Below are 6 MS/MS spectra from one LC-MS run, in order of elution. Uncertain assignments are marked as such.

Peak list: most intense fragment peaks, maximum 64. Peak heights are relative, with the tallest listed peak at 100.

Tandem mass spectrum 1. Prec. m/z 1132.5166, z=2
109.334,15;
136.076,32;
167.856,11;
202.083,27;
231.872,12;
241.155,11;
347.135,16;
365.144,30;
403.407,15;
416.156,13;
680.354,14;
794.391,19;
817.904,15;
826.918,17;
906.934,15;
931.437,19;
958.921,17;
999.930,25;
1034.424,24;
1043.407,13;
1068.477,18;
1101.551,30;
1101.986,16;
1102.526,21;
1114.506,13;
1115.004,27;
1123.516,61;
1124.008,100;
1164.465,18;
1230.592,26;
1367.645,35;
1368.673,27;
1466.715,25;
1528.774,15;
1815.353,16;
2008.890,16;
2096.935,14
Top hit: NSYSC(cam)SVVHEGLHNH(cam)HTTK
Probability correct: 35%
Runners-up: NSYSC(cam)SVVHEGLHNHH(cam)TTK [35%]
Measured neutral mass: 2263.019 Da
Labelled peaks, assuming the first:
109.334,15 [?];
136.076,32 [immonium Y];
167.856,11 [?];
202.083,27 [b2];
231.872,12 [?];
241.155,11 [?];
347.135,16 [b3-H2O];
365.144,30 [b3];
403.407,15 [?];
416.156,13 [?];
680.354,14 [y5];
794.391,19 [y6];
817.904,15 [y14-H2O^2];
826.918,17 [y14^2];
906.934,15 [y15^2];
931.437,19 [y7];
958.921,17 [?];
999.930,25 [b17-H2O^2];
1034.424,24 [b9];
1043.407,13 [?];
1068.477,18 [?];
1101.551,30 [y9];
1101.986,16 [?];
1102.526,21 [?];
1114.506,13 [?];
1115.004,27 [?];
1123.516,61 [parent-H2O^2];
1124.008,100 [parent-NH3^2];
1164.465,18 [?];
1230.592,26 [y10];
1367.645,35 [y11];
1368.673,27 [?];
1466.715,25 [y12];
1528.774,15 [?];
1815.353,16 [?];
2008.890,16 [?];
2096.935,14 [?]

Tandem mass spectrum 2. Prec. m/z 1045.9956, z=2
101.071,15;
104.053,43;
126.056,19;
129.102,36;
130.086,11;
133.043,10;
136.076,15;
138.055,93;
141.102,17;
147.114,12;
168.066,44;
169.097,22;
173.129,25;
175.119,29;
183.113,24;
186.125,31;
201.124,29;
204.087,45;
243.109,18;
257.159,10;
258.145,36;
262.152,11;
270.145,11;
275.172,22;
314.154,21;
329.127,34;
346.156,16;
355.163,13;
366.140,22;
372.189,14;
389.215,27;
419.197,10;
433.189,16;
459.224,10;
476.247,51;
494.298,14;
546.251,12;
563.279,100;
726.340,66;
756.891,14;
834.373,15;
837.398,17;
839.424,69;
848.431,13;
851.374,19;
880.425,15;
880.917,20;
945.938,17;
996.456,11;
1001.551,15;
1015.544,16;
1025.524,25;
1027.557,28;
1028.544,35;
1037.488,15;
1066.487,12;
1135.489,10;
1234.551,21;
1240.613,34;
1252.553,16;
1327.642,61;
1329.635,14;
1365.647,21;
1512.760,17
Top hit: VTMSC(cam)K(cam)SSQSVLYSSNQK
Probability correct: 90%
PTMs: carbamidomethylation on C5 and carbamidomethylation on K6
Chemical formula: C85H143N25O32S2
Calculated mass: 2089.9772 Da
Error: -0.3 ppm
Intensity explained: 63%
Cleavages seen: 15 of 17
Measured neutral mass: 2089.977 Da
Labelled peaks:
101.071,15 [immonium Q];
104.053,43 [immonium M];
126.056,19 [?];
129.102,36 [y1-H2O];
130.086,11 [y1-NH3];
133.043,10 [immonium C(cam)];
136.076,15 [immonium Y];
138.055,93 [?];
141.102,17 [?];
147.114,12 [y1];
168.066,44 [?];
169.097,22 [?];
173.129,25 [a2];
175.119,29 [?];
183.113,24 [b2-H2O];
186.125,31 [?];
201.124,29 [b2];
204.087,45 [?];
243.109,18 [int NQ];
257.159,10 [y2-H2O];
258.145,36 [y2-NH3];
262.152,11 [?];
270.145,11 [?];
275.172,22 [y2];
314.154,21 [b3-H2O];
329.127,34 [?];
346.156,16 [int C(cam)K(cam)];
355.163,13 [?];
366.140,22 [?];
372.189,14 [y3-NH3];
389.215,27 [y3];
419.197,10 [b4];
433.189,16 [int SC(cam)K(cam)];
459.224,10 [y4-NH3];
476.247,51 [y4];
494.298,14 [?];
546.251,12 [y5-NH3];
563.279,100 [y5];
726.340,66 [y6];
756.891,14 [y13^2];
834.373,15 [?];
837.398,17 [?];
839.424,69 [y7];
848.431,13 [?];
851.374,19 [b7];
880.425,15 [y15^2];
880.917,20 [?];
945.938,17 [y16^2];
996.456,11 [y17^2];
1001.551,15 [?];
1015.544,16 [?];
1025.524,25 [y9];
1027.557,28 [?];
1028.544,35 [?];
1037.488,15 [parent-NH3^2];
1066.487,12 [?];
1135.489,10 [b10-H2O];
1234.551,21 [b11-H2O];
1240.613,34 [y11];
1252.553,16 [b11];
1327.642,61 [y12];
1329.635,14 [?];
1365.647,21 [b12];
1512.760,17 [y13]

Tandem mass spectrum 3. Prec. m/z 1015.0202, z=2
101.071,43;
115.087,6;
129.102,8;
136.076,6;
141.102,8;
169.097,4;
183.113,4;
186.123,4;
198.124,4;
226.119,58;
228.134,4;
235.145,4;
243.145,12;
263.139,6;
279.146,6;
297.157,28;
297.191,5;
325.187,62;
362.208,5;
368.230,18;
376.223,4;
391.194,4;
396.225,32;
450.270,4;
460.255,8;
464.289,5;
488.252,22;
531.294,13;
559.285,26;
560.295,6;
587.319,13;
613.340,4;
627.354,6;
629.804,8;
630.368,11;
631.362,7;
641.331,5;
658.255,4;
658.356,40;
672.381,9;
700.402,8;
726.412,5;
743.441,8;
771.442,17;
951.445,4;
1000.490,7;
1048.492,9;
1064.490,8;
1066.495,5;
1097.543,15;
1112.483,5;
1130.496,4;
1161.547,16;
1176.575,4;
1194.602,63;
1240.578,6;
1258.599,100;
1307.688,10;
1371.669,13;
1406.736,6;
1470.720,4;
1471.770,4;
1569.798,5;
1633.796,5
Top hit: APQVYVLPPPE(cam)EEM(ox)TKK
Probability correct: 20%
Runners-up: APQVYVLPPPEEE(cam)M(ox)TKK [20%]; APQVYVLPPPEE(cam)EM(ox)TKK [20%]; APQVYVLPPPEEEM(ox)TK(cam)K [10%]
Measured neutral mass: 2028.026 Da
Labelled peaks, assuming the first:
101.071,43 [immonium Q];
115.087,6 [?];
129.102,8 [y1-H2O];
136.076,6 [immonium Y];
141.102,8 [a2];
169.097,4 [b2];
183.113,4 [?];
186.123,4 [?];
198.124,4 [?];
226.119,58 [?];
228.134,4 [?];
235.145,4 [?];
243.145,12 [?];
263.139,6 [?];
279.146,6 [b3-H2O];
297.157,28 [b3];
297.191,5 [?];
325.187,62 [int PQV];
362.208,5 [int VYV];
368.230,18 [a4];
376.223,4 [int YVL];
391.194,4 [?];
396.225,32 [b4];
450.270,4 [?];
460.255,8 [?];
464.289,5 [?];
488.252,22 [int PQVY];
531.294,13 [a5];
559.285,26 [b5];
560.295,6 [?];
587.319,13 [int PQVYV];
613.340,4 [?];
627.354,6 [?];
629.804,8 [y10^2];
630.368,11 [?];
631.362,7 [?];
641.331,5 [b6-NH3];
658.255,4 [?];
658.356,40 [b6];
672.381,9 [?];
700.402,8 [int PQVYVL];
726.412,5 [?];
743.441,8 [a7];
771.442,17 [b7];
951.445,4 [?];
1000.490,7 [y8-CH4SO];
1048.492,9 [?];
1064.490,8 [y8];
1066.495,5 [?];
1097.543,15 [y9-CH4SO];
1112.483,5 [?];
1130.496,4 [?];
1161.547,16 [y9];
1176.575,4 [?];
1194.602,63 [y10-CH4SO];
1240.578,6 [y10-H2O];
1258.599,100 [y10];
1307.688,10 [y11-CH4SO];
1371.669,13 [y11];
1406.736,6 [?];
1470.720,4 [?];
1471.770,4 [?];
1569.798,5 [?];
1633.796,5 [y13]

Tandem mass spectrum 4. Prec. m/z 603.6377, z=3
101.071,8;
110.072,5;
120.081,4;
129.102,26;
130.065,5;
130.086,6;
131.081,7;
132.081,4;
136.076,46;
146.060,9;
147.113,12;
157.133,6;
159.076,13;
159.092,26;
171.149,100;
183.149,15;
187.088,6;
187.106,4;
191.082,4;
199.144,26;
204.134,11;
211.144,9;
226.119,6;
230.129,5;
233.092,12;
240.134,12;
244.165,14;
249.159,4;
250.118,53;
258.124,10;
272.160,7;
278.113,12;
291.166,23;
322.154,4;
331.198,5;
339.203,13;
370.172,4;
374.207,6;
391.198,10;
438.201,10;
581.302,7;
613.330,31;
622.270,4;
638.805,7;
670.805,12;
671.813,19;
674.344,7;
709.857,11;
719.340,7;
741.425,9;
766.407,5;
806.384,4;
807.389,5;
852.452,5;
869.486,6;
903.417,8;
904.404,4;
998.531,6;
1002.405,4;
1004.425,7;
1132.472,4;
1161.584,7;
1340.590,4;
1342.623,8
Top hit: NYLAWYQ(deam)QKPGQSPK
Probability correct: 95%
PTMs: deamidation on Q7
Chemical formula: C84H121N21O24
Calculated mass: 1807.8893 Da
Error: +1.1 ppm
Intensity explained: 44%
Cleavages seen: 12 of 14
Measured neutral mass: 1807.891 Da
Labelled peaks:
101.071,8 [immonium Q];
110.072,5 [?];
120.081,4 [?];
129.102,26 [y1-H2O];
130.065,5 [?];
130.086,6 [y1-NH3];
131.081,7 [?];
132.081,4 [?];
136.076,46 [immonium Y];
146.060,9 [?];
147.113,12 [y1];
157.133,6 [?];
159.076,13 [?];
159.092,26 [immonium W];
171.149,100 [?];
183.149,15 [?];
187.088,6 [?];
187.106,4 [?];
191.082,4 [?];
199.144,26 [?];
204.134,11 [?];
211.144,9 [?];
226.119,6 [?];
230.129,5 [y4^2];
233.092,12 [?];
240.134,12 [?];
244.165,14 [y2];
249.159,4 [?];
250.118,53 [a2];
258.124,10 [?];
272.160,7 [?];
278.113,12 [b2];
291.166,23 [?];
322.154,4 [?];
331.198,5 [y3];
339.203,13 [?];
370.172,4 [int PGQS];
374.207,6 [?];
391.198,10 [b3];
438.201,10 [?];
581.302,7 [y10^2];
613.330,31 [y6];
622.270,4 [?];
638.805,7 [b10-NH3^2];
670.805,12 [?];
671.813,19 [?];
674.344,7 [y11^2];
709.857,11 [y12^2];
719.340,7 [?];
741.425,9 [y7];
766.407,5 [y13^2];
806.384,4 [?];
807.389,5 [?];
852.452,5 [y8-NH3];
869.486,6 [y8];
903.417,8 [?];
904.404,4 [?];
998.531,6 [y9];
1002.405,4 [?];
1004.425,7 [?];
1132.472,4 [?];
1161.584,7 [y10];
1340.590,4 [?];
1342.623,8 [?]

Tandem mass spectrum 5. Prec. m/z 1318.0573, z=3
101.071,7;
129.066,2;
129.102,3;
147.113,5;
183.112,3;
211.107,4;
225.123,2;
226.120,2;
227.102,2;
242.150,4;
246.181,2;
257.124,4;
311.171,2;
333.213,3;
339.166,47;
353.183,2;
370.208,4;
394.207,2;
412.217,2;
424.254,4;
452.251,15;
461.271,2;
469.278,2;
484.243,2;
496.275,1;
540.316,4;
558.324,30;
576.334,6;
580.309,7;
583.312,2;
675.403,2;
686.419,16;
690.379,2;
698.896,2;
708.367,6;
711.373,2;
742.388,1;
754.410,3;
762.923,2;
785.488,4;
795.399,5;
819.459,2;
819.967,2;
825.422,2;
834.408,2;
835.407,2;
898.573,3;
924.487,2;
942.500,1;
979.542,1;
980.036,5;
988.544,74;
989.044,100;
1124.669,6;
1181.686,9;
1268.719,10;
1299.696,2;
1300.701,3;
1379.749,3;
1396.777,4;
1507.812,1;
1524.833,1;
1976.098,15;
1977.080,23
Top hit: GWSWIFLFLLSGTAGVHSQVQLQQSGPELVKPGASVK
Probability correct: 90%
PTMs: none
Chemical formula: C184H283N47O50
Calculated mass: 3951.1047 Da
Error: +11.5 ppm
Intensity explained: 65%
Cleavages seen: 14 of 36
Measured neutral mass: 3951.150 Da
Labelled peaks:
101.071,7 [immonium Q];
129.066,2 [int AG];
129.102,3 [y1-H2O];
147.113,5 [y1];
183.112,3 [?];
211.107,4 [?];
225.123,2 [?];
226.120,2 [int PGA];
227.102,2 [int PE];
242.150,4 [int QL];
246.181,2 [y2];
257.124,4 [int QQ];
311.171,2 [?];
333.213,3 [y3];
339.166,47 [?];
353.183,2 [?];
370.208,4 [int QLQ];
394.207,2 [?];
412.217,2 [int PGASV];
424.254,4 [?];
452.251,15 [?];
461.271,2 [y5];
469.278,2 [int QVQL];
484.243,2 [?];
496.275,1 [?];
540.316,4 [y6-H2O];
558.324,30 [y6];
576.334,6 [?];
580.309,7 [?];
583.312,2 [?];
675.403,2 [?];
686.419,16 [y7];
690.379,2 [y14-NH3^2];
698.896,2 [y14^2];
708.367,6 [?];
711.373,2 [?];
742.388,1 [?];
754.410,3 [y15-NH3^2];
762.923,2 [y15^2];
785.488,4 [y8];
795.399,5 [?];
819.459,2 [y16^2];
819.967,2 [y16^2+i];
825.422,2 [?];
834.408,2 [?];
835.407,2 [?];
898.573,3 [y9];
924.487,2 [?];
942.500,1 [?];
979.542,1 [?];
980.036,5 [?];
988.544,74 [y19-NH3^2];
989.044,100 [y19-NH3^2+i];
1124.669,6 [y11];
1181.686,9 [y12];
1268.719,10 [y13];
1299.696,2 [?];
1300.701,3 [?];
1379.749,3 [y14-NH3];
1396.777,4 [y14];
1507.812,1 [y15-NH3];
1524.833,1 [y15];
1976.098,15 [?];
1977.080,23 [?]

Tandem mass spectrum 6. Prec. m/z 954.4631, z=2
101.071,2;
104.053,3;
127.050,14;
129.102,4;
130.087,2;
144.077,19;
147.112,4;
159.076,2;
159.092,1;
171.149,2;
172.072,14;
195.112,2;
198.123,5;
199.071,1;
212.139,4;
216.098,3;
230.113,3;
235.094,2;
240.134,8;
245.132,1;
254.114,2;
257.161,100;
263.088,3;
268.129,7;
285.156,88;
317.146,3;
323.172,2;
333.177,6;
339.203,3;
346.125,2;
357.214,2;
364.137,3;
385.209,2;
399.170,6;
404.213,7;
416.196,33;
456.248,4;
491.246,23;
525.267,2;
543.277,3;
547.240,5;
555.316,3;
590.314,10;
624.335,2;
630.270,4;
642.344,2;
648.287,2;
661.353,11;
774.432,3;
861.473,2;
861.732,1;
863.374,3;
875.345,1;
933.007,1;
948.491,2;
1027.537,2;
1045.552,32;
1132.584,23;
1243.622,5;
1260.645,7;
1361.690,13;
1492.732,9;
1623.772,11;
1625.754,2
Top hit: (cam)-NIMMTQSPSSLAVSAGEK
Probability correct: 80%
Measured neutral mass: 1906.912 Da
Labelled peaks:
101.071,2 [immonium Q];
104.053,3 [immonium M];
127.050,14 [?];
129.102,4 [y1-H2O];
130.087,2 [y1-NH3];
144.077,19 [a1];
147.112,4 [y1];
159.076,2 [int SA];
159.092,1 [?];
171.149,2 [?];
172.072,14 [b1];
195.112,2 [?];
198.123,5 [?];
199.071,1 [?];
212.139,4 [?];
216.098,3 [int QS];
230.113,3 [int TQ];
235.094,2 [int MM-CO];
240.134,8 [?];
245.132,1 [int IM];
254.114,2 [?];
257.161,100 [a2];
263.088,3 [int MM];
268.129,7 [b2-NH3];
285.156,88 [b2];
317.146,3 [int TQS];
323.172,2 [?];
333.177,6 [y3];
339.203,3 [?];
346.125,2 [int MMT-H2O];
357.214,2 [?];
364.137,3 [int MMT];
385.209,2 [int PSSL];
399.170,6 [b3-NH3];
404.213,7 [y4];
416.196,33 [b3];
456.248,4 [int PSSLA];
491.246,23 [y5];
525.267,2 [?];
543.277,3 [?];
547.240,5 [b4];
555.316,3 [int PSSLAV];
590.314,10 [y6];
624.335,2 [?];
630.270,4 [b5-H2O];
642.344,2 [?];
648.287,2 [b5];
661.353,11 [y7];
774.432,3 [y8];
861.473,2 [y9];
861.732,1 [?];
863.374,3 [b7];
875.345,1 [?];
933.007,1 [?];
948.491,2 [y10];
1027.537,2 [y11-H2O];
1045.552,32 [y11];
1132.584,23 [y12];
1243.622,5 [y13-NH3];
1260.645,7 [y13];
1361.690,13 [y14];
1492.732,9 [y15];
1623.772,11 [y16];
1625.754,2 [?]

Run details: Protease for the digest: trypsin. Peptides were fragmented with HCD and the spectra were recorded on Q Exactive HF.